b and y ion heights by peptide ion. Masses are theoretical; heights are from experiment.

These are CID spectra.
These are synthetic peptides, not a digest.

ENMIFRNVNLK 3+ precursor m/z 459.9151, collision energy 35
130.602 1 y2²⁺
147.113 1 y1
187.624 1 y3²⁺
237.158 1 y4²⁺
244.093 2 b2
260.197 1 y2
294.179 1 y5²⁺
374.240 18 y3
375.133 4 b3
396.197 1 b6²⁺
445.764 10 y7²⁺
453.219 1 b7²⁺
473.308 8 y4
488.217 1 b4
502.306 100 y8²⁺
502.753 65 b8²⁺
559.774 4 b9²⁺
567.826 31 y9²⁺
587.351 16 y5
616.316 1 b10²⁺
624.848 3 y10²⁺
635.286 1 b5
743.452 1 y6
791.387 1 b6
890.521 1 y7
1004.498 1 b8
1118.541 1 b9

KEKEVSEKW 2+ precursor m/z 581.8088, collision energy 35
205.097 9 y1
258.145 4 b2
275.137 1 y4²⁺
333.192 8 y2
351.195 1 b6²⁺
386.240 3 b3
389.193 1 y6²⁺
415.716 3 b7²⁺
453.240 3 y7²⁺
462.235 2 y3
479.764 100 b8²⁺
515.282 2 b4
517.761 8 y8²⁺
549.267 12 y4
614.351 9 b5
648.335 5 y5
701.383 4 b6
777.378 4 y6
830.425 26 b7
905.473 13 y7
958.520 16 b8
1034.515 17 y8

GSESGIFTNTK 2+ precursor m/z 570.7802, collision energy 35
248.160 4 y2
274.103 4 b3
361.135 8 b4
362.203 14 y3
362.205 14 y6²⁺
418.157 5 b5
434.232 1 y8²⁺
463.251 34 y4
498.753 13 y9²⁺
531.241 34 b6
542.269 10 y10²⁺
610.320 100 y5
678.309 13 b7
723.404 21 y6
779.357 8 b8
780.425 46 y7
867.457 47 y8
893.400 3 b9
994.448 4 b10
996.500 5 y9

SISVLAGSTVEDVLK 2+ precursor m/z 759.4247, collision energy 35
260.197 5 y2
288.155 1 b3
359.265 3 y3
387.224 4 b4
402.229 1 y7²⁺
445.745 1 y8²⁺
474.256 13 y9²⁺
474.292 13 y4
500.308 9 b5
566.316 4 y11²⁺
571.345 11 b6
603.335 16 y5
615.851 3 y12²⁺
628.366 8 b7
659.367 7 y13²⁺
702.403 21 y6
715.398 8 b8
803.451 19 y7
816.446 3 b9
890.483 27 y8
915.515 3 b10
947.504 100 y9
1018.542 52 y10
1044.557 7 b11
1131.626 23 y11
1159.584 2 b12
1230.694 3 y12
1258.652 6 b13
1317.726 4 y13
1371.737 5 b14

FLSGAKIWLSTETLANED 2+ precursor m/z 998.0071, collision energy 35
348.192 2 b3
377.130 18 y3
405.213 1 b4
448.167 38 y4
476.250 9 b5
552.316 2 b10²⁺
561.251 14 y5
602.840 2 b11²⁺
604.345 13 b6
662.299 28 y6
667.361 4 b12²⁺
717.429 69 b7
760.386 10 y13²⁺
774.427 13 b14²⁺
791.342 18 y7
795.904 9 y14²⁺
824.415 8 y15²⁺
866.967 30 b16²⁺
867.931 42 y16²⁺
892.389 25 y8
903.509 66 b8
924.473 18 y17²⁺
979.421 79 y9
1016.593 100 b9
1092.505 41 y10
1103.625 28 b10
1204.672 20 b11
1278.585 37 y11
1333.715 43 b12
1391.669 10 y12
1434.763 22 b13
1519.764 9 y13
1547.847 80 b14
1590.801 1 y14
1618.884 44 b15
1647.822 2 y15
1732.927 4 b16
1734.854 2 y16

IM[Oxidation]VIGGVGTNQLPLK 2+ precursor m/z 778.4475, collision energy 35
260.197 1 y2
261.127 15 b2
357.250 45 y3
360.195 28 b3
407.245 1 y7²⁺
435.756 1 y8²⁺
470.334 12 y4
473.279 19 b4
485.290 2 y9²⁺
530.301 8 b5
542.311 2 y11²⁺
587.322 5 b6
598.392 5 y5
648.388 7 y13²⁺
686.391 40 b7
712.435 13 y6
721.905 6 y14²⁺
743.412 6 b8
813.483 13 y7
844.460 5 b9
870.504 82 y8
958.503 5 b10
969.573 14 y9
1026.594 31 y10
1083.616 100 y11
1086.561 10 b11
1196.700 42 y12
1199.645 60 b12
1295.768 34 y13
1296.698 12 b13
1409.782 9 b14
1442.804 1 y14

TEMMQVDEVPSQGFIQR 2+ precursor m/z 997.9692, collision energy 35
303.178 1 y2
362.138 1 b3
416.262 2 y3
493.179 1 b4
516.285 1 y9²⁺
563.330 2 y4
620.352 7 y5
621.237 4 b5
638.320 1 y11²⁺
720.305 4 b6
748.410 2 y6
817.404 3 y14²⁺
835.332 5 b7
835.442 5 y7
882.924 1 y15²⁺
932.495 100 y8
947.445 2 y16²⁺
964.375 7 b8
1031.563 11 y9
1063.443 33 b9
1160.496 5 b10
1160.606 5 y10
1247.528 1 b11
1275.633 12 y11
1374.701 5 y12
1375.587 7 b12
1432.608 1 b13
1502.760 2 y13
1579.677 2 b14
1633.800 1 y14
1692.761 2 b15
1764.841 1 y15
1820.819 1 b16

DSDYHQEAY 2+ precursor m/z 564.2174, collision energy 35
182.081 30 y1
203.066 3 b2
253.118 16 y2
318.093 2 b3
373.641 1 b6²⁺
382.161 1 y3
438.162 3 b7²⁺
463.188 3 y7²⁺
473.680 41 b8²⁺
481.157 1 b4
506.704 2 y8²⁺
510.219 2 y4
618.215 3 b5
647.278 4 y5
746.274 3 b6
810.342 5 y6
875.317 30 b7
925.369 10 y7
946.354 100 b8
1012.401 1 y8

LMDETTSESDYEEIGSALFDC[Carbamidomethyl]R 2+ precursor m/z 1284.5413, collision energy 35
360.159 1 b3
450.177 5 y3
489.201 1 b4
590.249 1 b5
597.245 13 y4
691.297 1 b6
710.329 14 y5
730.330 1 y12²⁺
778.329 1 b7
781.366 9 y6
831.359 1 y14²⁺
868.398 13 y7
907.371 9 b8
925.420 100 y8
994.403 2 b9
1038.504 28 y9
1104.965 1 y19²⁺
1109.430 8 b10
1162.479 3 y20²⁺
1167.546 26 y10
1272.494 1 b11
1296.589 16 y11
1401.536 6 b12
1459.652 15 y12
1530.579 8 b13
1574.679 11 y13
1643.663 25 b14
1661.711 27 y14
1700.684 3 b15
1787.716 4 b16
1790.754 7 y15
1858.754 9 b17
1877.786 10 y16
1971.838 7 b18
1978.833 5 y17

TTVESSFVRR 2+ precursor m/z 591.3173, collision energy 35
175.119 20 y1
203.103 6 b2
302.171 1 b3
331.220 3 y2
332.698 6 y5²⁺
376.214 100 y6²⁺
430.288 4 y3
431.214 8 b4
440.735 10 y7²⁺
490.270 28 y8²⁺
504.261 1 b9²⁺
518.246 2 b5
540.793 14 y9²⁺
577.357 13 y4
664.389 8 y5
751.421 13 y6
752.346 4 b7
851.415 2 b8
880.464 7 y7
979.532 6 y8
1007.516 37 b9
1080.580 1 y9

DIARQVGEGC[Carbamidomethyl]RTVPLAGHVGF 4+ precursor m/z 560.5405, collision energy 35
166.086 1 y1
223.108 1 y2
228.632 1 b4²⁺
229.118 4 b2
230.121 1 y4²⁺
292.661 1 b5²⁺
294.150 3 y6²⁺
300.155 1 b3
322.176 1 y3
342.195 4 b6²⁺
370.706 2 b7²⁺
385.221 1 y11³⁺
414.872 1 b11³⁺
435.227 4 b8²⁺
448.554 8 b12³⁺
448.753 8 y9²⁺
456.257 1 b4
457.571 2 y13³⁺
459.235 1 y4
463.738 2 b9²⁺
499.277 2 y10²⁺
500.586 1 y14³⁺
513.928 10 b14³⁺
516.257 12 y5
519.593 1 y15³⁺
551.623 1 b15³⁺
552.616 1 y16³⁺
575.302 5 b16³⁺
577.327 1 y11²⁺
584.315 2 b5
587.294 26 y6
594.309 4 b17³⁺
595.302 1 y17³⁺
621.804 1 b11²⁺
647.336 4 y18³⁺
657.343 2 y12²⁺
673.018 8 b19³⁺
683.383 3 b6
685.854 11 y13²⁺
692.025 18 b20³⁺
700.378 8 y7
708.709 1 y20³⁺
721.862 100 b13²⁺
740.405 1 b7
750.375 6 y14²⁺
770.388 1 b14²⁺
778.886 17 y15²⁺
797.430 24 y8
826.930 17 b15²⁺
828.420 6 y16²⁺
862.449 1 b16²⁺
869.448 1 b8
892.449 1 y17²⁺
896.499 1 y9
926.469 1 b9
959.489 1 b18²⁺
970.500 1 y18²⁺
997.547 1 y10
1006.018 1 y19²⁺
1009.023 1 b19²⁺
1037.534 1 b20²⁺
1086.500 1 b10

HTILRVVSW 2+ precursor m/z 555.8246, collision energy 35
205.097 12 y1
239.114 43 b2
292.129 26 y2
311.195 4 b5²⁺
352.198 7 b3
360.729 7 b6²⁺
380.229 1 y6²⁺
391.198 2 y3
410.264 45 b7²⁺
436.771 2 y7²⁺
453.780 56 b8²⁺
465.282 5 b4
490.266 2 y4
621.383 6 b5
646.367 12 y5
720.452 8 b6
759.451 32 y6
819.520 36 b7
872.535 100 y7
906.552 10 b8
973.583 56 y8

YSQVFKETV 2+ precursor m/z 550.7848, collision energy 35
219.134 13 y2
251.103 14 b2
312.174 2 y5²⁺
348.177 4 y3
377.200 1 b6²⁺
379.161 24 b3
425.737 21 y7²⁺
441.721 3 b7²⁺
476.271 34 y4
478.230 71 b4
492.245 67 b8²⁺
623.340 100 y5
625.298 22 b5
722.408 56 y6
753.393 7 b6
850.467 25 y7
882.436 24 b7
937.499 10 y8
983.483 33 b8

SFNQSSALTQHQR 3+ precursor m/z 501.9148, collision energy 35
175.119 1 y1
220.622 1 y3²⁺
235.108 13 b2
284.651 1 y4²⁺
303.178 1 y2
335.175 2 y5²⁺
349.151 1 b3
391.717 1 y6²⁺
427.236 2 y7²⁺
440.236 1 y3
470.752 7 y8²⁺
477.209 3 b4
514.268 15 y9²⁺
564.241 1 b5
568.295 1 y4
578.297 18 y10²⁺
601.283 1 b11²⁺
635.318 100 y11²⁺
651.273 1 b6
665.313 1 b12²⁺
669.343 1 y5
708.853 2 y12²⁺
722.310 1 b7
782.427 1 y6
835.394 1 b8
853.464 1 y7
940.496 1 y8
1027.528 1 y9